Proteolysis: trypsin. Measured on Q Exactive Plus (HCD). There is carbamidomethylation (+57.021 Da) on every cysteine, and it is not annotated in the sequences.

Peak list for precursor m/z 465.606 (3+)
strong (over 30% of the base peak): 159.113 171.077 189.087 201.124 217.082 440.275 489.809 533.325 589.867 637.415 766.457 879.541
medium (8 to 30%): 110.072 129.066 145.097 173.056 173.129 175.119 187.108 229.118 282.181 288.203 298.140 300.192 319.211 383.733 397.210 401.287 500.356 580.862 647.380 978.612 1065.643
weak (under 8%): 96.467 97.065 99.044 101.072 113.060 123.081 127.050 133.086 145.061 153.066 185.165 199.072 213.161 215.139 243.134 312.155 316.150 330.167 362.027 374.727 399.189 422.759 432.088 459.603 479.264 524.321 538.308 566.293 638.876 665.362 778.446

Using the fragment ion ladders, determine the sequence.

For precursor m/z 465.606 and charge 3+: neutral mass 1393.796 Da.

The y ladder begins at 19.018 (water plus a proton) and is read from the C-terminus:
y1 175.119: +156.101 = R
y2 288.203: +113.084 = L/I
y3 401.287: +113.084 = L/I
y4 500.356: +99.069 = V
y5 637.415: +137.059 = H
y6 766.457: +129.042 = E
y7 879.541: +113.084 = L/I
y8 978.612: +99.071 = V
y9 1065.643: +87.031 = S
Gap between the last y ion and the whole peptide (MH+): 329.16 = a gap, not read here

From the N-terminus, the b series, with one proton (1.007) as its origin:
b2 217.082: +216.075 = a gap, perhaps D + T, or E + S
b3 330.167: +113.085 = L/I

The steps fix [216.075]LSVLEHVLLR, where a mass stands for residues that they leave open. L = Leu or Ile.

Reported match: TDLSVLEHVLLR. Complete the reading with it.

216.075 = TD (calculated 216.075)
The whole peptide comes to 1393.793 Da, against 1393.796 measured.

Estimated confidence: 99%
Annotation:
immonium H: 110.07
internal SV-CO: 159.11
internal LS-CO: 173.13
y1: 175.12
internal VL-CO: 185.17
internal SV: 187.11
a2: 189.09
b2-H2O: 199.07
internal LS: 201.12
internal VL: 213.16
internal LE-CO: 215.14
b2: 217.08
internal DL: 229.12
internal LE: 243.13
internal LSV-H2O: 282.18
y2: 288.20
internal DLS-H2O: 298.14
internal LSV: 300.19
b3-H2O: 312.16
internal DLS: 316.15
y5++: 319.21
b3: 330.17
y6-H2O++: 374.73
y6++: 383.73
b4-H2O: 399.19
y3: 401.29
y7++: 440.28
precursor-H2O+++: 459.60
internal VLEH: 479.26
y8++: 489.81
y4: 500.36
y9-H2O++: 524.32
y9++: 533.33
y10-H2O++: 580.86
y10++: 589.87
y5: 637.42
y11++: 647.38
y6: 766.46
y7: 879.54
y8: 978.61
y9: 1065.64